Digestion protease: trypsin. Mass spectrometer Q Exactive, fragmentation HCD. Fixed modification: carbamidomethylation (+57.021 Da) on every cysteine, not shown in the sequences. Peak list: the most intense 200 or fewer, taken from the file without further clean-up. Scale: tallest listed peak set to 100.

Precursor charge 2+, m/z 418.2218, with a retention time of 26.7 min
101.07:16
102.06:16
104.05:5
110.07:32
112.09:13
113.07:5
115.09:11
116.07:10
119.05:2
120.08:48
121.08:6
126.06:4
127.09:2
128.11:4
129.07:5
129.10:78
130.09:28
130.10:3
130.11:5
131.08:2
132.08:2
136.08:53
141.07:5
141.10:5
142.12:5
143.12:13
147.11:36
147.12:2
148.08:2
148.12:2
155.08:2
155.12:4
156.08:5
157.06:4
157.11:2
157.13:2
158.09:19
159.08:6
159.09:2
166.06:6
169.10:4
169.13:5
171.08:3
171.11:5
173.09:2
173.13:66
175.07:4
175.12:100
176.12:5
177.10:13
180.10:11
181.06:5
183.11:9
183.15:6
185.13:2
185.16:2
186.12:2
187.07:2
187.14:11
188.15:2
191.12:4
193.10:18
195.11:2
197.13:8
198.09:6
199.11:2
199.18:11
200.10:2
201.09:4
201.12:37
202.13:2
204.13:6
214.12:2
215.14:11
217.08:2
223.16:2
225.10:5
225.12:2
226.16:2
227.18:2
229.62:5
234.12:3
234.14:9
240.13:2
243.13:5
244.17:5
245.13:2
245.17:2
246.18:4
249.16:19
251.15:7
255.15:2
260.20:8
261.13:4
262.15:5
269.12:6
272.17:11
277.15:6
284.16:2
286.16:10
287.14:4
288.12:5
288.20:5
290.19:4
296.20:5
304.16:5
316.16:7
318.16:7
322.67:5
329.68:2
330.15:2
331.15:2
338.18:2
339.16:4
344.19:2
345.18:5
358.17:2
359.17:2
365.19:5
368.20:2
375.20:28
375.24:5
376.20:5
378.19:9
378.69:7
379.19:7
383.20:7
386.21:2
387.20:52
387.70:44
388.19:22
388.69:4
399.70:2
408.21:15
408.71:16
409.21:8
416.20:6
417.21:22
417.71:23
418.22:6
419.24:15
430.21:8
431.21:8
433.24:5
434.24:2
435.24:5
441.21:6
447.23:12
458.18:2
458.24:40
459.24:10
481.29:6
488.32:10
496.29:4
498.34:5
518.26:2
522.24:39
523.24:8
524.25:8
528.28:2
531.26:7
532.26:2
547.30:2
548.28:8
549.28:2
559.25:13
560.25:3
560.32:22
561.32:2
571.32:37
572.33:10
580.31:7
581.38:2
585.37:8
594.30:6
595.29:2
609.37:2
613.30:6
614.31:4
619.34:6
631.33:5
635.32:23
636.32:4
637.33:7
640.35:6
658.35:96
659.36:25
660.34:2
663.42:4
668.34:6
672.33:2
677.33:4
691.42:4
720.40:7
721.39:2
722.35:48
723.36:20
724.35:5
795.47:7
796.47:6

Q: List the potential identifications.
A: ISIM[+15.9949]AER
Certainty: confident, 99%

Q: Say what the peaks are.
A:
102.06  imm(E)
104.05  imm(M)
112.09  imm(R-NH3)
157.11  y1-H2O
158.09  y1-NH3
173.13  a2
175.12  y1
176.12  y1 isotope
183.11  b2-H2O
201.12  b2
202.13  b2 isotope
286.16  y5-CH4SO++
287.14  y2-NH3
296.20  b3-H2O
304.16  y2
318.16  y5++
358.17  y3-NH3
375.20  y3
376.20  y3 isotope
458.24  y4-CH4SO
459.24  y4-CH4SO isotope
522.24  y4
523.24  y4 isotope
571.32  y5-CH4SO
572.33  y5-CH4SO isotope
635.32  y5
636.32  y5 isotope
658.35  y6-CH4SO
659.36  y6-CH4SO isotope
722.35  y6
723.36  y6 isotope
724.35  y6 2nd isotope

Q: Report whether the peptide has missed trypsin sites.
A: Zero.